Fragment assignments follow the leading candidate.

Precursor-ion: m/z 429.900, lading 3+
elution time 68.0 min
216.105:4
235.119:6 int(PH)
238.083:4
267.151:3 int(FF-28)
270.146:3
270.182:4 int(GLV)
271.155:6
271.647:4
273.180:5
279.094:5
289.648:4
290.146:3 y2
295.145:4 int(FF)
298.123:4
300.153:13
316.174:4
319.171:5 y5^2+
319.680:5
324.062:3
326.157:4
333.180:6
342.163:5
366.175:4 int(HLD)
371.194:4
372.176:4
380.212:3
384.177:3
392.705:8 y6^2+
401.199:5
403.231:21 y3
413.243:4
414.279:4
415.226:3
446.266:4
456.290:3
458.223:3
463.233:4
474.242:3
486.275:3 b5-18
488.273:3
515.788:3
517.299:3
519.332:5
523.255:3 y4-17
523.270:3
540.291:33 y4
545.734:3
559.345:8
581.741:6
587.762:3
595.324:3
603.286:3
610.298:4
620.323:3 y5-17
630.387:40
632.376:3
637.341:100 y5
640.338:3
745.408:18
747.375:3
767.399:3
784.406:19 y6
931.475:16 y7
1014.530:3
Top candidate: SGLVFFPHLDR [secure]
Mods: none
Molecular formula: C61H90N16O15
Taxon: Homo sapiens
Termini: one end was not made by the enzyme
Order not fixed by the main ion series: S1-V4, D10-R11

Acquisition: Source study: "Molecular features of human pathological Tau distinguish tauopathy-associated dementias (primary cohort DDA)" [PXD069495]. The sample was taken from Homo sapiens. Sample conditions: material: cerebral cortex; clinical group: chronic traumatic encephalopathy; extract: sarkosyl-insoluble fraction. Peptides were produced with trypsin as the protease. The instrument in this experiment was timsTOF Pro.